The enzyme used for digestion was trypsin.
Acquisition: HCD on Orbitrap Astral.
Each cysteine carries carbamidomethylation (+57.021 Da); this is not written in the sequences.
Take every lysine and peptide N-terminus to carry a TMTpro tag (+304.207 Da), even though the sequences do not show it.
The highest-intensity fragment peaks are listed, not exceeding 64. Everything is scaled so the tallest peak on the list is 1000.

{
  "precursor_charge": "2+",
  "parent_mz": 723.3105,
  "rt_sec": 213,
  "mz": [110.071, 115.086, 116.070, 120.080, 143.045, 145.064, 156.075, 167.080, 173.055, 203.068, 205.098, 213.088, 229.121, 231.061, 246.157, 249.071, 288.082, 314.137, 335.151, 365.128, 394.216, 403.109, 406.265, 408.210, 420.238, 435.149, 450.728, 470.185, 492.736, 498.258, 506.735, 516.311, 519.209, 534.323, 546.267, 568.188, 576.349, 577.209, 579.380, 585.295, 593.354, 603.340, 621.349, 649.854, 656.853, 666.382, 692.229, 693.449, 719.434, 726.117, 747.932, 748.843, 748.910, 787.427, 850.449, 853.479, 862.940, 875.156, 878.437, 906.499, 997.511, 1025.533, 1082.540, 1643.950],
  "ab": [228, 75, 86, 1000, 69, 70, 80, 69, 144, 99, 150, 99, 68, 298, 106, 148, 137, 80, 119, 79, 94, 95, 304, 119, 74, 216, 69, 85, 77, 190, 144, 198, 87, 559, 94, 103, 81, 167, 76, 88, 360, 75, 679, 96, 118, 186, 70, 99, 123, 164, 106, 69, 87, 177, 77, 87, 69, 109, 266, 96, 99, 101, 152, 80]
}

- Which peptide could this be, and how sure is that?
  - TQSPCFGDDD [99%]

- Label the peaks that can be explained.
  - 249.071: y2 +DD
- 568.188: y5 +FGD
- 406.265: b1 +T
- 534.323: b2 +Q
- 621.349: b3 +S
- 878.437: b5 +PC
- 1082.540: b7 +FG
- 231.061: y2-H2O
- 403.109: y4-H2O
- 516.311: b2-H2O
- 603.340: b3-H2O
- 593.354: a3
- 173.055: internal GD
- 205.098: internal FG
- 288.082: internal GDD
- 365.128: internal CFG
- 435.149: internal FGDD
- 577.209: internal PCFGD
- 120.080: imm F

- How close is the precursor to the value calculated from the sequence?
  Since the calculated m/z is 723.3123, the error works out to -2.5 ppm.

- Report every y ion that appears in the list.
  y2 and y5.

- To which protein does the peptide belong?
  Secernin-1 (SCRN1, Q12765), residues 320 to 329.